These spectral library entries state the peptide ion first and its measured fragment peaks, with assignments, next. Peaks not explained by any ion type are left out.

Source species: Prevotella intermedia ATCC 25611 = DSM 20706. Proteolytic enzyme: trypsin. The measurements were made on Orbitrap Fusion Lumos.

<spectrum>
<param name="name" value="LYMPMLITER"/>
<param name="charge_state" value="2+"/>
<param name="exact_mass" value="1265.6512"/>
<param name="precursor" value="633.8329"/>
<peak_mz>104.0527 136.0756 175.1189 201.1057 229.1006 249.1600 277.1550 342.1849 360.1414 405.2095 430.2393 455.2692 473.2257 495.7593 518.2936 631.3777 762.4181 841.4602 842.4463 859.4708 990.5111 1153.5734</peak_mz>
<abundance>0.056 0.142 0.038 0.066 0.066 0.500 0.436 0.050 0.019 0.050 0.191 0.019 0.013 0.040 0.101 0.157 0.138 0.010 0.025 1.000 0.267 0.051</abundance>
<annotation>"Imm-M" "Imm-Y" "y1" "int MP-CO" "int MP" "a2" "b2" "int PML" "int MPM" "y3" "y7²⁺" "int PMLI" "int MPML" "y8²⁺" "y4" "y5" "y6" "y7-H2O" "y7-NH3" "y7" "y8" "y9"</annotation>
</spectrum>
Estimated probability: 99%

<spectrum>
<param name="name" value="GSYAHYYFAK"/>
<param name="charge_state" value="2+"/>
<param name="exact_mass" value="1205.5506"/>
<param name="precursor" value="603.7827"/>
<peak_mz>110.0710 117.0656 120.0806 129.1021 130.0861 136.0755 145.0606 147.1127 200.1395 209.1033 218.1500 290.1139 301.1296 308.1244 327.1337 365.2189 372.1667 414.7061 450.2246 464.1932 488.2254 516.2209 528.2823 531.7570 535.2310 575.2725 594.7769 611.2625 679.2844 691.3458 828.4045 842.3477 899.4414 961.4202 989.4140 1060.4529 1062.5046</peak_mz>
<abundance>0.236 0.087 0.187 0.512 0.333 1.000 0.099 0.560 0.090 0.112 0.393 0.462 0.125 0.218 0.087 0.241 0.122 0.325 0.242 0.094 0.184 0.241 0.323 0.194 0.150 0.115 0.087 0.088 0.304 0.493 0.544 0.326 0.389 0.093 0.245 0.138 0.136</abundance>
<annotation>"Imm-H" "a2" "Imm-F" "y1-H2O" "y1-NH3" "Imm-Y" "b2" "y1" "y2-H2O" "int AH" "y2" "b3-H2O" "int HY" "b3" "int YY" "y3" "int YAH" "y6²⁺" "y7²⁺" "int HYY" "a5" "b5" "y4" "y8²⁺" "int YAHY" "y9²⁺" "parent-H2O²⁺" "int HYYF" "b6" "y5" "y6" "b7" "y7" "a8" "b8" "b9" "y8"</annotation>
</spectrum>
Estimated probability: 99%

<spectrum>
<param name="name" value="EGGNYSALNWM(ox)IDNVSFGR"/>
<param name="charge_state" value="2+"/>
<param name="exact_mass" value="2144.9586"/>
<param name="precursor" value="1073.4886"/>
<peak_mz>136.0756 172.0716 175.1189 232.1406 340.1255 358.1362 379.2091 466.2412 503.1887 521.1995 565.3096 661.2587 662.2434 679.3525 794.3787 907.4631 990.4995 1054.4958 1176.5785 1222.5646 1240.5747 1290.6198 1337.5959 1354.6182 1403.7051 1467.7006 1474.7394 1538.7391 1561.7710 1625.7682</peak_mz>
<abundance>0.149 0.150 0.146 0.264 0.303 0.164 0.212 0.836 0.515 0.137 0.194 0.155 0.136 1.000 0.632 0.490 0.307 0.223 0.376 0.484 0.359 0.694 0.116 0.607 0.372 0.356 0.214 0.210 0.357 0.278</abundance>
<annotation>"Imm-Y" "int GN" "y1" "y2" "b4-H2O" "b4" "y3" "y4" "b5-H2O" "b5" "y5" "b7-H2O" "b7-NH3" "y6" "y7" "y8" "y9-CH4SO" "y9" "y10-CH4SO" "y10-H2O" "y10" "y11-CH4SO" "y11-NH3" "y11" "y12-CH4SO" "y12" "y13-CH4SO" "y13" "y14-CH4SO" "y14"</annotation>
</spectrum>
Estimated probability: 99%